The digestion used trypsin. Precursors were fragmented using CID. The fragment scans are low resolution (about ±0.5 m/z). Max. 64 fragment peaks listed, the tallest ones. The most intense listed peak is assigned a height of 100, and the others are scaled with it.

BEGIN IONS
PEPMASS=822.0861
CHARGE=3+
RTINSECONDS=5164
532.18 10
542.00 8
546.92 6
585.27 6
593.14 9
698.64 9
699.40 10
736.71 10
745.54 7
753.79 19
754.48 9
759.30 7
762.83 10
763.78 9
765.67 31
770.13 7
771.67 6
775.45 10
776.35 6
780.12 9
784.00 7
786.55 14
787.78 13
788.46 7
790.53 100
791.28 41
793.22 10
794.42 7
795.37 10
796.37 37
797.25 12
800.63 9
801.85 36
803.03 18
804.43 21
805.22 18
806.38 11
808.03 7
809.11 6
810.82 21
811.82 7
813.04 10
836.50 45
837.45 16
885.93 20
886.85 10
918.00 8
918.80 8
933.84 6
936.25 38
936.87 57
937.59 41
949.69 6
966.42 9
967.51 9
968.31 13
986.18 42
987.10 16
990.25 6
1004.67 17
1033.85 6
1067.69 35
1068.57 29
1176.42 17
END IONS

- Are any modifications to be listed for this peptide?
  Yes, list carbamidomethylation on C3.

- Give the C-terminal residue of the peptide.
  The residue is arginine (R).

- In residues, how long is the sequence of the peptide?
  Residue count: 20.

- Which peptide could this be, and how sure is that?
  IGC(cam)YVTVFQNISNLRDVFYR
Confidence in the match: 0.99

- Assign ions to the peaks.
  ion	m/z
y8++	542.00
b5	593.14
y5	699.40
y12++	762.83
y18+++	765.67
b7-H2O	775.45
b7	793.22
b14-H2O++	796.37
y13++	836.50
y14++	885.93
y15++	936.87
y16++	986.18
y17++	1067.69
y19++	1176.42

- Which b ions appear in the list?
  b5 and b7.